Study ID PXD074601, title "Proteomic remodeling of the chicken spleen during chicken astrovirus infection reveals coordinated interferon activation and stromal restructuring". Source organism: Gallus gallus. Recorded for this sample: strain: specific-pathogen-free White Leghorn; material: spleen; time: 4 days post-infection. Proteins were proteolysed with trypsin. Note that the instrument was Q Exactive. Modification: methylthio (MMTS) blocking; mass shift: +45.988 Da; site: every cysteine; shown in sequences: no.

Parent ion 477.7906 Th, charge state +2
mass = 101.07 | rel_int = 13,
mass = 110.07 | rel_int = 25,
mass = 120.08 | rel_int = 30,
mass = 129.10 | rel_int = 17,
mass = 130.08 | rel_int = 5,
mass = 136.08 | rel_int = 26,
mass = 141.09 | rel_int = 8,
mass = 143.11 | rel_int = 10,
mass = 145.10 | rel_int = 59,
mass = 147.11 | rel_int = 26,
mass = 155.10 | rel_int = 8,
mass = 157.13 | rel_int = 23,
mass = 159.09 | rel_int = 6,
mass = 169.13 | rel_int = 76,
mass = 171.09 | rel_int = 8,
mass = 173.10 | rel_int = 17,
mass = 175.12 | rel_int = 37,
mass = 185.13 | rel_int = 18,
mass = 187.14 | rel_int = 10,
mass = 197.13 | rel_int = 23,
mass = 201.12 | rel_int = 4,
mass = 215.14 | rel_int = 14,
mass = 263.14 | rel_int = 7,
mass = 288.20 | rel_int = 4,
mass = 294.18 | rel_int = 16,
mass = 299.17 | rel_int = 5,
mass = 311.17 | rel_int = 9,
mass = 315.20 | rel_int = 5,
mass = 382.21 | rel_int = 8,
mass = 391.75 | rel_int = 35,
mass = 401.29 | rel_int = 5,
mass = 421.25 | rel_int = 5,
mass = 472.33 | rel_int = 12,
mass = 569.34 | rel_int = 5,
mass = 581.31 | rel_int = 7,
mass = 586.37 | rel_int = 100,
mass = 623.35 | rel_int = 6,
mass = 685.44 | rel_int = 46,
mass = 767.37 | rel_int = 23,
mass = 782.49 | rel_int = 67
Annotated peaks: 175.12 = y(1); 288.20 = y(2); 401.29 = y(3); 472.33 = y(4); 586.37 = y(5); 685.44 = y(6); 782.49 = y(7); 391.75 = y(7)^2+; 569.34 = y(5)-NH3; 145.10 = a(2); 169.13 = int. PV-CO; 185.13 = int. AL; 197.13 = int. PV; 299.17 = int. NAL; 311.17 = int. PVN; 382.21 = int. APVN
Candidates, best first:
1. TAPVNALIR - almost certain, 99%
Calculated mass: 953.5658 Da; Mass error: +0.9 ppm; Bond coverage: 7 of 8; Neutral mass: 953.567 Da; Termini: one end was not made by the enzyme